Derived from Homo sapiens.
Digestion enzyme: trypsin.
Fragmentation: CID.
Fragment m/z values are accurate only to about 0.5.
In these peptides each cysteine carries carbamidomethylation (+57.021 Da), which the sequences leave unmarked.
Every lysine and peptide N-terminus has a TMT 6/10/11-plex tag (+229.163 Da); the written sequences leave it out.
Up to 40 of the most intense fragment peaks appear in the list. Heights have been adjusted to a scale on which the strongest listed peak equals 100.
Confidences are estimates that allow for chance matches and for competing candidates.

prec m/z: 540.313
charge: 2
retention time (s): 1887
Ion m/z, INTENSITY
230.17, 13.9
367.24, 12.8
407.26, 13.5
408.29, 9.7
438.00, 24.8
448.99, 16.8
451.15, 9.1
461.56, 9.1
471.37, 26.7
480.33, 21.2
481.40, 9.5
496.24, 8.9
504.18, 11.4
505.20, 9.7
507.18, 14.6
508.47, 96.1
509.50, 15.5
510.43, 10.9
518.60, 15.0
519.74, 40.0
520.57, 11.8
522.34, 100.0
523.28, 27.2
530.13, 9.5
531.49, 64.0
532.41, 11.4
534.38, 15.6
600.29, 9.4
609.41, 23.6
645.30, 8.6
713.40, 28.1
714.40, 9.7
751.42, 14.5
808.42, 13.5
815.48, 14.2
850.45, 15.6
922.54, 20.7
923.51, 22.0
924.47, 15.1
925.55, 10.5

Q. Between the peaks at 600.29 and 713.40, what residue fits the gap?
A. The distance between the peaks is 113.11, which fits the residue mass of leucine or isoleucine (L/I), 113.08.

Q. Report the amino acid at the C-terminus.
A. The residue is arginine (R).

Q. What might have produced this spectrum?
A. HLEAAGPR, probability 99%

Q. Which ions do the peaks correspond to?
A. y5+ (471.37), y6+ (600.29), y7+ (713.40), b1+ (367.24), b2+ (480.33), b3+ (609.41), b5+ (751.42), b6+ (808.42), precursor-H2O++ (531.49), y7+ M+1 (714.40)